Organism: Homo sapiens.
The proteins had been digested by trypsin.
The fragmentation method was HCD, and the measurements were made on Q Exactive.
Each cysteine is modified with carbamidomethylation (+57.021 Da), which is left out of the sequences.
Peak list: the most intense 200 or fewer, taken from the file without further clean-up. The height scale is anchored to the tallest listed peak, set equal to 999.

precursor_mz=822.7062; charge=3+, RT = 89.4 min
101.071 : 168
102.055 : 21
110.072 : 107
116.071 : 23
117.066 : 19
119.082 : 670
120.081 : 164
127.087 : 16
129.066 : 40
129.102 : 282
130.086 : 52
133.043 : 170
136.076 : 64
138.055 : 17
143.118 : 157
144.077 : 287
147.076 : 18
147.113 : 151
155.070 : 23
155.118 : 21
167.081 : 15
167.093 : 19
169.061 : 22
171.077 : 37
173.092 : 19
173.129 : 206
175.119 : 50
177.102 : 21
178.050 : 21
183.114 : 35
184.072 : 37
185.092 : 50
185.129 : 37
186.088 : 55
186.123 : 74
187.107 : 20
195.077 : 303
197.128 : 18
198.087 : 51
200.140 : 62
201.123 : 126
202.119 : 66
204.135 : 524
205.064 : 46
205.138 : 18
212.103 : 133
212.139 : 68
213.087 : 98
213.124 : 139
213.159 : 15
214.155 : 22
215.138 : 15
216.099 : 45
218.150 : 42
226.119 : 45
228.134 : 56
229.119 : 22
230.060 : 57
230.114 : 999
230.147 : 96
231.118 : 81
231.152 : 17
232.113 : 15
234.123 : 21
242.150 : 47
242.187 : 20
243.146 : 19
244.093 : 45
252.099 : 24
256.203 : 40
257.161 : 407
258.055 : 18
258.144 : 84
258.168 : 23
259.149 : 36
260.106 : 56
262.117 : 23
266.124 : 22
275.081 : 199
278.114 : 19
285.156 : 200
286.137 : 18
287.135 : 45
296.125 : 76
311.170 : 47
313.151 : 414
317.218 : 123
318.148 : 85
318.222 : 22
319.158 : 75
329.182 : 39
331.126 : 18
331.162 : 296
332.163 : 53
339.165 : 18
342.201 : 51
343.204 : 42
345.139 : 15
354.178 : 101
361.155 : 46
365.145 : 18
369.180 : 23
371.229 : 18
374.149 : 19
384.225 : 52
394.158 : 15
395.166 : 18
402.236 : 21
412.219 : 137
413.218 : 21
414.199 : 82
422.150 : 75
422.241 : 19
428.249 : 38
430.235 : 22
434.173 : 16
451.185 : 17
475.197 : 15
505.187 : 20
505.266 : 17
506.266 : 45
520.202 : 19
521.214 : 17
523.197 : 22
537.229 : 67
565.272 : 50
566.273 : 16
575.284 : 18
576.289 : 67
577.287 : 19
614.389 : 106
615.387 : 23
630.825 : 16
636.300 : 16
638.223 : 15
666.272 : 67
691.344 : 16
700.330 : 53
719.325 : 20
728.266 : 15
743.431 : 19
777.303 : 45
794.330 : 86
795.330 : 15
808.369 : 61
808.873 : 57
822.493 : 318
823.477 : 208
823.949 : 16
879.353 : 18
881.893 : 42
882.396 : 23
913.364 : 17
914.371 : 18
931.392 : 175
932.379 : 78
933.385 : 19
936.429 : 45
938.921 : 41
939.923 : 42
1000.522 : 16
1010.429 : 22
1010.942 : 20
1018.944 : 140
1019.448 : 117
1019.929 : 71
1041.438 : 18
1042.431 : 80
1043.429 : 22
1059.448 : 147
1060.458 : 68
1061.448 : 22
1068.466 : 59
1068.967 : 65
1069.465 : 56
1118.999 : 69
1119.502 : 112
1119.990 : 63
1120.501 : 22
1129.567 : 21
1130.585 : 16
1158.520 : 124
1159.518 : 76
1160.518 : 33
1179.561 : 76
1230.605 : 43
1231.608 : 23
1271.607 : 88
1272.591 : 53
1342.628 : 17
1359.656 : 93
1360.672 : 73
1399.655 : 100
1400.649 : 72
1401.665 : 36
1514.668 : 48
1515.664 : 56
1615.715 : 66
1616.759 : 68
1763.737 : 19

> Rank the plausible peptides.
TQTVCNFTDGALVQHQEW(+31.99)DGK - good

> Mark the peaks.
147.113  y1+
204.135  y2+
319.158  y3+
537.229  y4+
666.272  y5+
794.330  y6+
931.392  y7+
1059.448  y8+
1158.520  y9+
1271.607  y10+
636.300  y10++
1342.628  y11+
1399.655  y12+
700.330  y12++
1514.668  y13+
1615.715  y14+
808.369  y14++
881.893  y15++
938.921  y16++
1018.944  y17++
1068.466  y18++
1118.999  y19++
230.114  b2+
331.162  b3+
430.235  b4+
129.102  y1-H2O+
130.086  y1-NH3+
186.123  y2-H2O+
187.107  y2-NH3+
520.202  y4-NH3+
777.303  y6-NH3+
913.364  y7-H2O+
914.371  y7-NH3+
1041.438  y8-H2O+
1042.431  y8-NH3+
521.214  y8-H2O++
1010.429  y17-NH3++
212.103  b2-H2O+
213.087  b2-NH3+
313.151  b3-H2O+
412.219  b4-H2O+
202.119  a2+
402.236  a4+
129.066  int GA
173.129  int TV-CO
183.114  int TV-H2O
185.129  int AL
200.140  int VQ-CO
201.123  int TV
213.159  int LV
228.134  int VQ
232.113  int VC-CO
234.123  int NF-CO
242.150  int GAL
244.093  int DGA
260.106  int VC
262.117  int NF
266.124  int QH
275.081  int CN
311.170  int QTV-H2O
329.182  int QTV
345.139  int TDGA
361.155  int TVC
374.149  int VCN
395.166  int HQE
422.150  int CNF
475.197  int TVCN
523.197  int CNFT
101.071  imm(Q)
102.055  imm(E)
110.072  imm(H)
120.081  imm(F)
133.043  imm(C(cam))
205.138  y2+ isotope
231.118  b2+ isotope
332.163  b3+ isotope
413.218  b4-H2O+ isotope
795.330  y6+ isotope
808.873  y14++ isotope
882.396  y15++ isotope
1019.448  y17++ isotope
1043.429  y8-NH3+ isotope
1060.458  y8+ isotope
1068.967  y18++ isotope
1069.465  y18++ 2nd isotope
1119.502  y19++ isotope
1159.518  y9+ isotope
1160.518  y9+ 2nd isotope
1400.649  y12+ isotope
1515.664  y13+ isotope

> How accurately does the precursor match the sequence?
Referenced to the computed m/z of 822.7045, the error is +2.0 ppm.

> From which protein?
Fatty acid-binding protein 5 (FABP5, Q01469), residues 83 to 103; the same sequence is also encoded elsewhere (other genes: 1).